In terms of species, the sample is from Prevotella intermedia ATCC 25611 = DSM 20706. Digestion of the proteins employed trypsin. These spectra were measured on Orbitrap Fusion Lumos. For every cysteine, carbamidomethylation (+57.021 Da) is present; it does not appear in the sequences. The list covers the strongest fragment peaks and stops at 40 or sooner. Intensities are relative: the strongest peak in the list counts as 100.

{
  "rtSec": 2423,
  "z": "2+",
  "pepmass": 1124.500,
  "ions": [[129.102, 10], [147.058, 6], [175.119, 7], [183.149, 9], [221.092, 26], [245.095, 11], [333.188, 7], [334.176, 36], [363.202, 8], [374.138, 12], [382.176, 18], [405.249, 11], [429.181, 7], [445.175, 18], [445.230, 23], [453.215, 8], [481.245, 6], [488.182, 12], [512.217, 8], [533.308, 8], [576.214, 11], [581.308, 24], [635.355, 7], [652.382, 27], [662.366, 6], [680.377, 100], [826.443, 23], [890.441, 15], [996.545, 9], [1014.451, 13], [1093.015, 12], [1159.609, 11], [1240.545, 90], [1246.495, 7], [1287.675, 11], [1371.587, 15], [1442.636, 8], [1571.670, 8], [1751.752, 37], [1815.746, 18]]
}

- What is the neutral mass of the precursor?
  Computed: 2246.985 Da. Method: (m/z − 1.00728) × 2.

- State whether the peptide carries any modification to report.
  Yes, the following: oxidation on M6.

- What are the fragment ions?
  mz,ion
175.119,y1
363.202,y3
1014.451,y9
1240.545,y11
1371.587,y12
1442.636,y13
1815.746,y16
221.092,b2
334.176,b3
1571.670,b14
1751.752,y16-CH4SO
374.138,int PM[+15.9949]E
429.181,int EAMP
445.175,int PM[+15.9949]EA
576.214,int PM[+15.9949]EAM

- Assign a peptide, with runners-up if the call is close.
  YGLVPM[+15.9949]EAMPESYSAENTSR, probability 0.99